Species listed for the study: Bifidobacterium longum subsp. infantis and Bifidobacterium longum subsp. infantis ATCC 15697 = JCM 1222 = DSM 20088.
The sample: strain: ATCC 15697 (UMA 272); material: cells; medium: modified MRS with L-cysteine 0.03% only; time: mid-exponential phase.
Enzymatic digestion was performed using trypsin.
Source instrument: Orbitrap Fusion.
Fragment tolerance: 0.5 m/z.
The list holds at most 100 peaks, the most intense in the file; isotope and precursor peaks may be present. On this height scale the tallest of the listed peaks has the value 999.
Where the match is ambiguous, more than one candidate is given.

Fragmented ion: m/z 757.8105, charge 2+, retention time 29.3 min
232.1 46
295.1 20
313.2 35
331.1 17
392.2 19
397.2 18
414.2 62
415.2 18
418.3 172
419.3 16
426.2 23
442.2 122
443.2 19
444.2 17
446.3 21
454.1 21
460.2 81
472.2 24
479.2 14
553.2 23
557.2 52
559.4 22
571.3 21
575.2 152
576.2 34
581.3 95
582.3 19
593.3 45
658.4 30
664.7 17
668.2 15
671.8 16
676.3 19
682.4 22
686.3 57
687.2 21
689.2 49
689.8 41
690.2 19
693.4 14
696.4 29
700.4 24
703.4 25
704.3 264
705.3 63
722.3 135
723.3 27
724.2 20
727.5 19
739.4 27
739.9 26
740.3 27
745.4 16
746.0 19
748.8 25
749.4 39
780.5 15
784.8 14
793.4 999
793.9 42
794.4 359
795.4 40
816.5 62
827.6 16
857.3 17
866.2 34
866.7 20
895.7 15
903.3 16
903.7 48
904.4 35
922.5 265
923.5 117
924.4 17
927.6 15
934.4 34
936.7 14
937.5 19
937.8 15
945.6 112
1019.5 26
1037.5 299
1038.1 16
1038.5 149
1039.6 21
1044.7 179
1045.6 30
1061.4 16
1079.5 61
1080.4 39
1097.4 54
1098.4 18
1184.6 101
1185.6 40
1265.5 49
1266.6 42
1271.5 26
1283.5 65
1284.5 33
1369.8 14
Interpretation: EGGSFDEPDYWGR
Conf.: confident, 99%
Monoisotopic mass: 1513.6110 Da
Precursor mass error: -3.0 ppm
Matched intensity: 59%
Bond coverage: 9 of 12
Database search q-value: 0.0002
Protein: Small ribosomal subunit protein bS6 (rpsF, Q8G756)
Species: Bifidobacterium longum
Order taken from the database: E1-G3, G12-R13
Labelled peaks: 232.1: y2, 313.2: b4-H2O, 418.3: y3, 419.3: y3 isotope, 460.2: b5-H2O, 575.2: b6-H2O, 576.2: b6-H2O isotope, 581.3: y4, 582.3: y4 isotope, 593.3: b6, 696.4: y5, 704.3: b7-H2O, 705.3: b7-H2O isotope, 722.3: b7, 723.3: b7 isotope, 748.8: prec-H2O++, 793.4: y6, 904.4: y7-H2O, 922.5: y7, 923.5: y7 isotope, 934.4: b9, 1019.5: y8-H2O, 1037.5: y8, 1079.5: b10-H2O, 1080.4: b10-H2O isotope, 1097.4: b10, 1098.4: b10 isotope, 1184.6: y9, 1185.6: y9 isotope, 1265.5: b11-H2O, 1266.6: b11-H2O isotope, 1271.5: y10, 1283.5: b11, 1284.5: b11 isotope